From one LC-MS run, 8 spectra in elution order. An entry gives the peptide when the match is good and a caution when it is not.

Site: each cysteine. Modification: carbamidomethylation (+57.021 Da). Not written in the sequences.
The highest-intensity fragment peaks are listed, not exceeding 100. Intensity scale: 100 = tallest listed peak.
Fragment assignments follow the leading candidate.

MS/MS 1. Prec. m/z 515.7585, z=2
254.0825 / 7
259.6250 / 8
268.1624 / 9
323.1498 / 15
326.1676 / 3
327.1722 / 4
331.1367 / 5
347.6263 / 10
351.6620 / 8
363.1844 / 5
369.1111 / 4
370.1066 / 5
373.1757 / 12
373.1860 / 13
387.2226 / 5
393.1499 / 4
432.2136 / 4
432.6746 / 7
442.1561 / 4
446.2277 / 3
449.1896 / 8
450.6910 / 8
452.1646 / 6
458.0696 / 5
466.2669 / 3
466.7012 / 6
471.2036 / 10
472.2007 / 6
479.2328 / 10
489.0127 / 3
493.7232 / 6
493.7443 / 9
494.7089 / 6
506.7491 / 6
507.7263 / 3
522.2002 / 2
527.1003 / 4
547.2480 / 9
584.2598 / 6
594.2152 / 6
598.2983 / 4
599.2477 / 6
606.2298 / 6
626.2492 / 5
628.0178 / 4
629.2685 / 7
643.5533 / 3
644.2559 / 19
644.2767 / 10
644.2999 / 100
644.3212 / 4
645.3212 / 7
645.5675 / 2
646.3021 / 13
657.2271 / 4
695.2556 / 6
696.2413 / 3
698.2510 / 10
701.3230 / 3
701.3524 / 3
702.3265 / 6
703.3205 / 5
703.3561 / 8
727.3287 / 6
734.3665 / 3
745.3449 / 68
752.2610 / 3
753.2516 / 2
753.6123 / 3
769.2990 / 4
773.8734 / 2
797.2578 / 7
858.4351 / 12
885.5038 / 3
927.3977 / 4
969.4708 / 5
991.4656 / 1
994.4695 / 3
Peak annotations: 268.1624 = b3-H2O; 373.1757 = y6 2+; 387.2226 = b4; 432.2136 = y3; 466.2669 = b5-H2O; 506.7491 = precursor-H2O 2+; 547.2480 = y4; 644.2999 = y5; 727.3287 = y6-H2O; 745.3449 = y6; 858.4351 = y7
Likeliest peptide: ATITPDEQR - 0.99
Theoretical neutral mass: 1029.5091 Da; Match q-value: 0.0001; Specificity: one end was not made by the enzyme

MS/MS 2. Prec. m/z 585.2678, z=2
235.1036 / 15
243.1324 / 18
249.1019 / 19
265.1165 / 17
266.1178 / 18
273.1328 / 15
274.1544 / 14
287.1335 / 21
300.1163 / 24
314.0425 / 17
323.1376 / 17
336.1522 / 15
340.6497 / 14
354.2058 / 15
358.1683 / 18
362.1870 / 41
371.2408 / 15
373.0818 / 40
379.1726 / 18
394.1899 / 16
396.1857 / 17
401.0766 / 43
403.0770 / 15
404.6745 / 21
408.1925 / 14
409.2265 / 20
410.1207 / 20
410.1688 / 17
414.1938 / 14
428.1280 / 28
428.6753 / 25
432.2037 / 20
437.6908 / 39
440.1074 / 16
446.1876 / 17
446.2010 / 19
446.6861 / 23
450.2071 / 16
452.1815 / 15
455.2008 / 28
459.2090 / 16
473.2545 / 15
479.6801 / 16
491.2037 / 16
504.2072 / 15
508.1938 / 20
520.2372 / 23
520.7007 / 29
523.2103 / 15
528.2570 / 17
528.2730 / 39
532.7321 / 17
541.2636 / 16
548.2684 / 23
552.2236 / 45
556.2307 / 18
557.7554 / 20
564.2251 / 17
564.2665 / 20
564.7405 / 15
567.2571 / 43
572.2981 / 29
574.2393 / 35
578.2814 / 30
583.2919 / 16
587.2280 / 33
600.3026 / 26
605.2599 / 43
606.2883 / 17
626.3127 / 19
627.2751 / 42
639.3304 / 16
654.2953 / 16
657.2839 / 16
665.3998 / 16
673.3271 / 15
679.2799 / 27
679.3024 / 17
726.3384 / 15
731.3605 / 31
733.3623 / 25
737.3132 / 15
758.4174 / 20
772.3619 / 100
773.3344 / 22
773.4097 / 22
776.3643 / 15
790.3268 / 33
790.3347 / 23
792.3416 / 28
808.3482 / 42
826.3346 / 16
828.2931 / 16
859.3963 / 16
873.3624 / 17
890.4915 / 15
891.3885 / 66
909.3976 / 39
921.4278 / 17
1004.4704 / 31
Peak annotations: 235.1036 = b2; 243.1324 = y2-H2O; 336.1522 = b3; 362.1870 = y3; 552.2236 = b5; 600.3026 = y6-H2O; 605.2599 = b6-H2O; 790.3347 = b8-H2O; 808.3482 = b8; 891.3885 = b9-H2O; 909.3976 = b9; 1004.4704 = b10-H2O
Likeliest peptide: AYTDTAGQTLE - 0.95
Theoretical neutral mass: 1168.5248 Da; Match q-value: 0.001; Specificity: one end was not made by the enzyme

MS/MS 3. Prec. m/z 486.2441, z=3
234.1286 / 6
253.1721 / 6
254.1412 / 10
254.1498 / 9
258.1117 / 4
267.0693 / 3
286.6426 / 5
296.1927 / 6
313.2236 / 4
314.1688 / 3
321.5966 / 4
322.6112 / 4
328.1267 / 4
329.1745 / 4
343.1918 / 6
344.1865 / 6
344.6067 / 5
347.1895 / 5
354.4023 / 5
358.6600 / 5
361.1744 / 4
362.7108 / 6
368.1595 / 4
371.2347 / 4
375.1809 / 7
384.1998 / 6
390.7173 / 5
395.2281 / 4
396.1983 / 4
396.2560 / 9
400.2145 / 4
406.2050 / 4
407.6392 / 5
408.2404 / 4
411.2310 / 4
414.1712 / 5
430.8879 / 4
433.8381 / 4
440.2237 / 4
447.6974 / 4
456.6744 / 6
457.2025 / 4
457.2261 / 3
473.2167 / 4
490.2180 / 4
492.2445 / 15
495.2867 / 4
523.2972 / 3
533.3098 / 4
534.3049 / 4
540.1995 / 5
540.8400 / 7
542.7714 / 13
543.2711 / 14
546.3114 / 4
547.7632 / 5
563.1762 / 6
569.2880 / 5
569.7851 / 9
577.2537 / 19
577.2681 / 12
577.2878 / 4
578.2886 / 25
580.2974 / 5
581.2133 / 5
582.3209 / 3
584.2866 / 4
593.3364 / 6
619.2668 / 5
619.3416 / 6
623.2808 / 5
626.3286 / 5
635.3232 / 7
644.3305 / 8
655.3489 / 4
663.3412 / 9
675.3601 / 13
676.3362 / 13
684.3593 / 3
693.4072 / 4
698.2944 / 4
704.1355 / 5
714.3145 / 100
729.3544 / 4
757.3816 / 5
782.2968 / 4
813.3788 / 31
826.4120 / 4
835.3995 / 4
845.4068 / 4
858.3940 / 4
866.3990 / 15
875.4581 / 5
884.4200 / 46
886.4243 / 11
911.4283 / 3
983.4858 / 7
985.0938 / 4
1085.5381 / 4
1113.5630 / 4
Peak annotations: 490.2180 = y4; 492.2445 = y9 2+; 542.7714 = y10 2+; 543.2711 = y10 2+ iso1; 569.2880 = y11-H2O 2+; 577.2537 = y5; 578.2886 = y11 2+; 584.2866 = b12 2+; 626.3286 = b7-H2O; 663.3412 = y13 2+; 714.3145 = y6; 813.3788 = y7; 866.3990 = y8-H2O; 884.4200 = y8; 983.4858 = y9
Likeliest peptide: MGIATVAVHSEADR - 0.99
Theoretical neutral mass: 1455.7140 Da; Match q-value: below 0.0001; Specificity: one end was not made by the enzyme

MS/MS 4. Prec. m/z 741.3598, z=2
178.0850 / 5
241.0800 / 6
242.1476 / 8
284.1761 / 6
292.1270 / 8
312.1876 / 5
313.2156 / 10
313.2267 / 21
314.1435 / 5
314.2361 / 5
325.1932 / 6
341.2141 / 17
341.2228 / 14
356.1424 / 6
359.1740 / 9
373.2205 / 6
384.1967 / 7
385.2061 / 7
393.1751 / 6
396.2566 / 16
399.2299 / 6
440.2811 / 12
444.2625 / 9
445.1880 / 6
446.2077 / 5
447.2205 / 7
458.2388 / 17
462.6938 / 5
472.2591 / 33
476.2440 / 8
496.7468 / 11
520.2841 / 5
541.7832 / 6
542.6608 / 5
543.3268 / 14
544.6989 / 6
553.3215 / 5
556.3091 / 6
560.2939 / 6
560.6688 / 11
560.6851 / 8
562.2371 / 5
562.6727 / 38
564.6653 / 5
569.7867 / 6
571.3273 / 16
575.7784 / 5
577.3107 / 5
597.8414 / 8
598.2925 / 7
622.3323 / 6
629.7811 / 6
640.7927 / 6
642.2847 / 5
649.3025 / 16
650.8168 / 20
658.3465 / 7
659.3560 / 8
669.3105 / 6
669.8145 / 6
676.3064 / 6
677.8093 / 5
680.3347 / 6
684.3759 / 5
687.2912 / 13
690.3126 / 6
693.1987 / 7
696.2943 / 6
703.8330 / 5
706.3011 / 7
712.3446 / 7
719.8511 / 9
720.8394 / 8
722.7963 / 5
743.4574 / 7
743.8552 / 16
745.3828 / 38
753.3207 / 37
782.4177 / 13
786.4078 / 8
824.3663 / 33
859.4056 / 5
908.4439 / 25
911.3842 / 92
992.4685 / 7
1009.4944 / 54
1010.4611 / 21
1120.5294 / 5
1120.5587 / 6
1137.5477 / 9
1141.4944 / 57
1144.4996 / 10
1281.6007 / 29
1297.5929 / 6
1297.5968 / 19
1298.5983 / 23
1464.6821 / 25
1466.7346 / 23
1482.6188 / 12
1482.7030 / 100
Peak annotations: 242.1476 = b3; 341.2141 = b4; 359.1740 = int AGVM; 444.2625 = a5; 472.2591 = b5; 553.3215 = b6-H2O; 562.2371 = y12-H2O 2+; 571.3273 = b6; 640.7927 = y14-NH3 2+; 649.3025 = y14 2+; 658.3465 = b7; 676.3064 = y15-NH3 2+; 696.2943 = y7; 753.3207 = y8; 786.4078 = b9; 824.3663 = y9; 911.3842 = y10; 1010.4611 = y11; 1141.4944 = y12; 1297.5929 = y14
Likeliest peptide: LAGVMVSAGSACSSGK - 0.99
Theoretical neutral mass: 1480.7014 Da; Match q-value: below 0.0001; Specificity: one end was not made by the enzyme

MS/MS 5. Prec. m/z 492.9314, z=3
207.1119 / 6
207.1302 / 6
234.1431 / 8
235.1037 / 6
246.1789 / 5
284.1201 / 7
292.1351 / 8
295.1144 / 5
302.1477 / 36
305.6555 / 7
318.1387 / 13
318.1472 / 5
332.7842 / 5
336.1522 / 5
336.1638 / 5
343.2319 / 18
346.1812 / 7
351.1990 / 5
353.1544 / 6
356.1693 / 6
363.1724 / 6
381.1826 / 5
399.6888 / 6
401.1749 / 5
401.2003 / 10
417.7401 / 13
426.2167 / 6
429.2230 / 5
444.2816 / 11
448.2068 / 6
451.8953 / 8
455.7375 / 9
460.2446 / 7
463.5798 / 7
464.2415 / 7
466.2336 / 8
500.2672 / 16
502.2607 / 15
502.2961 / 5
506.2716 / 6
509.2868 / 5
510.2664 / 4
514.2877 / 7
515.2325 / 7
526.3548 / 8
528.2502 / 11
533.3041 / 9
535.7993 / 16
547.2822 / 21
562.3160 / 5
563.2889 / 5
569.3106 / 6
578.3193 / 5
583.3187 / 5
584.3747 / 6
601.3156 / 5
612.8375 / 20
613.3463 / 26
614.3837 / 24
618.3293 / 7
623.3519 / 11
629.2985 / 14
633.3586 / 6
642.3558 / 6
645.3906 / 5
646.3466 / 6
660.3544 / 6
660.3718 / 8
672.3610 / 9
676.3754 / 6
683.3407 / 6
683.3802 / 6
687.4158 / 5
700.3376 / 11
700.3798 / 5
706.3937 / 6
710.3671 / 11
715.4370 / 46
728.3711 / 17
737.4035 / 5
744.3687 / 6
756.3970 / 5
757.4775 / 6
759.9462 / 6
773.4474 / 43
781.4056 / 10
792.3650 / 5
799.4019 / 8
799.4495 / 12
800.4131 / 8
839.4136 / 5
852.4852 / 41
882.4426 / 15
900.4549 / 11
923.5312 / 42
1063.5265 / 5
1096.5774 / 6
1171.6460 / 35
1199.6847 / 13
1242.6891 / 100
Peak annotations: 207.1119 = a2; 235.1037 = b2; 246.1789 = y2; 336.1522 = int YAT; 343.2319 = y3; 356.1693 = int FAH; 417.7401 = y8-H2O 2+; 444.2816 = y4; 535.7993 = y10 2+; 612.8375 = y12-H2O 2+; 614.3837 = y6; 715.4370 = y7; 852.4852 = y8; 923.5312 = y9; 1171.6460 = y11; 1242.6891 = y12
Likeliest peptide: AYATFAHTAVTPVK - 0.99
Theoretical neutral mass: 1475.7773 Da; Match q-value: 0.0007; Specificity: one end was not made by the enzyme

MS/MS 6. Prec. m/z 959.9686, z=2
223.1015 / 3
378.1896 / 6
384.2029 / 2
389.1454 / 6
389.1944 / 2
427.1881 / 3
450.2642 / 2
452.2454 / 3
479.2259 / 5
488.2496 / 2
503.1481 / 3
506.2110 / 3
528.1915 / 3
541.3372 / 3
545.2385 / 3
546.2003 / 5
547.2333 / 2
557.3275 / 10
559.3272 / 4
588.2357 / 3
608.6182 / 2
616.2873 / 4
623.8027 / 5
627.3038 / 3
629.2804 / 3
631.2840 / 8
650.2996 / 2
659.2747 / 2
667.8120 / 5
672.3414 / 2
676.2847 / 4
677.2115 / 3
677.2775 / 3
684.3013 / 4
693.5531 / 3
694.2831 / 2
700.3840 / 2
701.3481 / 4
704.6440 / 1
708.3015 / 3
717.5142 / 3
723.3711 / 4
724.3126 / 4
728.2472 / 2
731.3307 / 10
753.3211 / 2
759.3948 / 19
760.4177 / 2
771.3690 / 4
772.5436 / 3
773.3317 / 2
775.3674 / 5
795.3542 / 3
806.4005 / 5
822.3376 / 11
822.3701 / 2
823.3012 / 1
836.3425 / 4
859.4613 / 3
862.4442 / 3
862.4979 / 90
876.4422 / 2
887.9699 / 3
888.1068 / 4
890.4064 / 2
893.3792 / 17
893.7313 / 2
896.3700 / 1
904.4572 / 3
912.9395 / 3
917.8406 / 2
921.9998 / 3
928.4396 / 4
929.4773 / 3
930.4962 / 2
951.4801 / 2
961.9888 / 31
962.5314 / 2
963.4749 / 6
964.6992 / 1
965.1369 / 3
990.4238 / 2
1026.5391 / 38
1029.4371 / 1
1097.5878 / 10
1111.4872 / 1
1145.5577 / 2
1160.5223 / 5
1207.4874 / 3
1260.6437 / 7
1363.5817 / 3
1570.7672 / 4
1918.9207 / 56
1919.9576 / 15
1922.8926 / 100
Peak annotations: 528.1915 = b6-H2O; 546.2003 = b6; 557.3275 = y5; 631.2840 = a7; 659.2747 = b7; 672.3414 = y6; 759.3948 = y7; 822.3376 = b8; 893.3792 = b9; 929.4773 = y9; 990.4238 = b10; 1026.5391 = y10; 1097.5878 = y11; 1160.5223 = b12; 1260.6437 = y12; 1918.9207 = precursor
Likeliest peptide: AAGADCLYAPAVSDPAEIK - 0.80

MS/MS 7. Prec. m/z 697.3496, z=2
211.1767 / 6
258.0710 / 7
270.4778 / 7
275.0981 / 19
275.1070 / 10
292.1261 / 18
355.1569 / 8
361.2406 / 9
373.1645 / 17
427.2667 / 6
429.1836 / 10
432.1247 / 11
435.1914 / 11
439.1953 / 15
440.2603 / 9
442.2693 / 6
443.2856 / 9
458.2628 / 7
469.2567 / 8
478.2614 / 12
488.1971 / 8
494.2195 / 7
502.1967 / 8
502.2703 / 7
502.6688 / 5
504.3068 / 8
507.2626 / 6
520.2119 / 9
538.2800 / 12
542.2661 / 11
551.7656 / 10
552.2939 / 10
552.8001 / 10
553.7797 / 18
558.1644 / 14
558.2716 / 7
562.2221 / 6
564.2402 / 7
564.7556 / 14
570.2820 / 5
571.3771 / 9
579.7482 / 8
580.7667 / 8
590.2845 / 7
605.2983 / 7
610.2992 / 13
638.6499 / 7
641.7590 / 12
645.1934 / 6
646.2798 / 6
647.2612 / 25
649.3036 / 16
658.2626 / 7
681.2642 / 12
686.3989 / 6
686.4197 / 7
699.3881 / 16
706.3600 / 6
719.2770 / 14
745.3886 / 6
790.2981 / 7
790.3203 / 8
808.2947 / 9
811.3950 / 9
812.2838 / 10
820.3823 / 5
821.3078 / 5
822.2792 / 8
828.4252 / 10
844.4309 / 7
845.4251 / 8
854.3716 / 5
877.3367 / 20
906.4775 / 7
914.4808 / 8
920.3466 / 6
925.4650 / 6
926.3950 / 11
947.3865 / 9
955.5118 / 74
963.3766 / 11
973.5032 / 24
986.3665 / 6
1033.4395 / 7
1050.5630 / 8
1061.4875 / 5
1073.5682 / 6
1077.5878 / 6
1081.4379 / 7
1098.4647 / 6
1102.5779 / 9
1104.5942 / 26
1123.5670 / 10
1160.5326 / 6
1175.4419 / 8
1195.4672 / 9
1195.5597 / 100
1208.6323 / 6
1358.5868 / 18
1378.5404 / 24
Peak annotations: 275.1070 = b2-NH3; 292.1261 = b2; 361.2406 = y3; 439.1953 = b3; 469.2567 = y9-H2O 2+; 478.2614 = y9 2+; 571.3771 = y5; 686.3989 = y6; 955.5118 = y9; 1033.4395 = b9; 1102.5779 = y10
Likeliest peptide: YQFPGDDIPITK - 0.60

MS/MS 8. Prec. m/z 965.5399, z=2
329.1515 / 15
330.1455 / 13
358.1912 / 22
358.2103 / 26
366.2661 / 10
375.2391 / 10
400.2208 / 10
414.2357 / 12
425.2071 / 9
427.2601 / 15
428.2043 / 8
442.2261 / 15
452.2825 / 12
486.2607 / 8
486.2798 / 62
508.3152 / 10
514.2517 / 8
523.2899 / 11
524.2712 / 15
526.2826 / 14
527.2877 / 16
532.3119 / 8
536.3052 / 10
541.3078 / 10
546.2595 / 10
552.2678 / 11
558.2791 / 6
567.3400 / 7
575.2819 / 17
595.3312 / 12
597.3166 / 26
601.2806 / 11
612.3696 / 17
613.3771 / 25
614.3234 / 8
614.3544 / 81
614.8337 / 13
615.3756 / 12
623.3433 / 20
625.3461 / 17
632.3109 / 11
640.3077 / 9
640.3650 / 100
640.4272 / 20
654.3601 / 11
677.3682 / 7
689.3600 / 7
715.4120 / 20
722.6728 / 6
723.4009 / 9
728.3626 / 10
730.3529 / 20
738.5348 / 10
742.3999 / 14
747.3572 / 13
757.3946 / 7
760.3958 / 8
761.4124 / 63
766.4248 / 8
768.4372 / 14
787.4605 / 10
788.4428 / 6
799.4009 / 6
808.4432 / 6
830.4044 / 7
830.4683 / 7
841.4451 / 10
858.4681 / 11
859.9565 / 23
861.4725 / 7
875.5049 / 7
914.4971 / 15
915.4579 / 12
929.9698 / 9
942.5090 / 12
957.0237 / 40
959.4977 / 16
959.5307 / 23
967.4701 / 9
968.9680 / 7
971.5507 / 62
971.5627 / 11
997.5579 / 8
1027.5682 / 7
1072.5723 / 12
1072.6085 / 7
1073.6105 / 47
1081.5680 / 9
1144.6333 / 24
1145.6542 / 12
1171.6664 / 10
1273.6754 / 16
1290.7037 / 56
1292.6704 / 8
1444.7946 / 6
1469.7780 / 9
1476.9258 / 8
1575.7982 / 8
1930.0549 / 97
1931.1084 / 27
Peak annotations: 358.1912 = y3; 358.2103 = int PIF; 427.2601 = b4; 442.2261 = int IVDN; 486.2798 = y8 2+; 523.2899 = b5-H2O; 524.2712 = b5-NH3; 541.3078 = b5; 597.3166 = y5-NH3; 612.3696 = a6; 614.3544 = y5; 623.3433 = b6-NH3; 640.3650 = b6; 761.4124 = y6; 841.4451 = b8-NH3; 858.4681 = b8; 942.5090 = b9-NH3; 957.0237 = precursor-NH3 2+; 959.5307 = b9; 971.5507 = y8; 1072.6085 = y9; 1273.6754 = y11-NH3; 1290.7037 = y11; 1444.7946 = b13; 1930.0549 = precursor
Likeliest peptide: VIVDNVFATPIFQKPLE - 0.99
Theoretical neutral mass: 1929.0612 Da; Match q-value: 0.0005; Specificity: one end was not made by the enzyme

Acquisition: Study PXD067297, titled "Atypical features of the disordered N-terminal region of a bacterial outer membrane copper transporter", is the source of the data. Sample species: Caulobacter vibrioides NA1000. Periplasmic/OM extraction with Zwittergent, FASP digestion with trypsin or trypsin/Glu-C, nanoElute C18 column, timsTOF Pro PASEF, Mascot search. The sample: strain: NA1000; medium: PYE. Digestion was done with trypsin. The experiment used timsTOF Pro as its mass spectrometer.